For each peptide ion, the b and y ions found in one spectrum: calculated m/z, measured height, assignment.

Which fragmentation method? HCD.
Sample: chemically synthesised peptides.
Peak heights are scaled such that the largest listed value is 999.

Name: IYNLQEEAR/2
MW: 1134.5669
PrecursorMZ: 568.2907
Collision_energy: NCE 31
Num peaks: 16
175.12 120 y1
246.16 146 y2
277.15 236 b2
316.65 15 y5^2
373.20 16 y6^2
375.20 121 y3
391.20 224 b3
430.22 3 y7^2
504.24 241 y4
511.75 19 y8^2
632.30 364 y5
745.38 309 y6
761.38 2 b6
859.43 999 y7
961.46 3 b8
1022.49 337 y8

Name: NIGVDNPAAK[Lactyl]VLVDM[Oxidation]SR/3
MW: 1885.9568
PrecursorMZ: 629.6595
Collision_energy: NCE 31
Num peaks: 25
175.12 940 y1
205.10 155 y3^2
228.13 504 b2
262.15 106 y2
285.16 130 b3
368.69 76 y6^2
384.22 139 b4
409.19 287 y3
518.28 64 y8^2
524.21 670 y4
526.77 43 b10^2
576.31 216 b11^2
613.29 610 b6
623.28 999 y5
637.84 105 y11^2
710.35 80 b7
736.37 894 y6
752.38 12 y13^2
781.38 158 b8
835.43 532 y7
1035.55 325 y8
1052.54 239 b10
1106.59 293 y9
1151.61 82 b11
1177.62 64 y10

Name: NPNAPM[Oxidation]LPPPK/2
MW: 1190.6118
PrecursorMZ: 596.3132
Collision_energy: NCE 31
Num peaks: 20
147.11 292 y1
212.10 488 b2
244.17 391 y2
326.15 140 b3
341.22 769 y3
349.70 200 y6^2
397.18 195 b4
398.23 143 y7^2
433.74 40 y8^2
438.27 999 y4
539.29 460 y10^2
551.36 48 y5
641.27 108 b6
698.39 218 y6
754.36 107 b7
795.44 842 y7
851.41 7 b8
866.48 294 y8
948.46 8 b9
980.52 116 y9

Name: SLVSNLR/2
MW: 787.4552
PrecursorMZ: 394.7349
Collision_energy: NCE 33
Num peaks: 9
175.12 180 y1
201.12 267 b2
288.20 35 y2
294.68 3 y5^2
300.19 5 b3
402.25 63 y3
489.28 654 y4
588.35 999 y5
701.43 18 y6

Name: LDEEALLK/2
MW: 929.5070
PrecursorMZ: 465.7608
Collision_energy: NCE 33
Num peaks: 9
147.11 383 y1
229.12 357 b2
260.20 372 y2
373.28 171 y3
444.32 225 y4
558.24 300 b5
573.36 148 y5
702.40 579 y6
817.43 999 y7

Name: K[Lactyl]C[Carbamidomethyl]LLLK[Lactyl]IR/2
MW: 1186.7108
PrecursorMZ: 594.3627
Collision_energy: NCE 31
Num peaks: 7
175.12 281 y1
288.20 172 y2
361.15 2 b2
488.32 335 y3
601.40 517 y4
714.49 606 y5
827.57 999 y6